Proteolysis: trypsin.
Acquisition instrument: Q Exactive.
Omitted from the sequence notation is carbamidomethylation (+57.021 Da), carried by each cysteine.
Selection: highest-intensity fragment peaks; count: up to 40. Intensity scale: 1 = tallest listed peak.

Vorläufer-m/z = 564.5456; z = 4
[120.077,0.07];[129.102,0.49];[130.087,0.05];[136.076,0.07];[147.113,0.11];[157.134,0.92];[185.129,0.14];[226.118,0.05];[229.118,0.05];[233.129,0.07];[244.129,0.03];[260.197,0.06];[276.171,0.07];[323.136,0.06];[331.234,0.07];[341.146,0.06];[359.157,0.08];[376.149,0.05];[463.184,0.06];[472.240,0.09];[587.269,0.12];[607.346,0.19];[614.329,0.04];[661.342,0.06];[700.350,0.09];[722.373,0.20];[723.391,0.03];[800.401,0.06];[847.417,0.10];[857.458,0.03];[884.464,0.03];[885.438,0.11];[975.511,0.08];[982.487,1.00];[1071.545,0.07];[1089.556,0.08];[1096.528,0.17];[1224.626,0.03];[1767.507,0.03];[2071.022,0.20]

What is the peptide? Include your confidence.
1) AIDDKIDLFKNPYDFEAIK [0.99]

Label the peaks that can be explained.
982.49: y8; 157.13: a2; 129.10: y1-H2O; 722.37: y6; 2071.02: y17; 607.35: y5; 1096.53: y9; 185.13: b2; 885.44: y7; 147.11: y1; 472.24: int IDDK; 359.16: int DDK; 331.23: y3; 276.17: int FK; 136.08: Imm-Y; 463.18: int DFEA; 260.20: y2; 800.40: y13++; 130.09: y1-NH3; 229.12: int ID; 376.15: int PYD; 614.33: y15+++; 1224.63: y10; 884.46: b8; 244.13: int DK

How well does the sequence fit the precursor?
m/z (calc) = 564.5453; error = +0.5 ppm.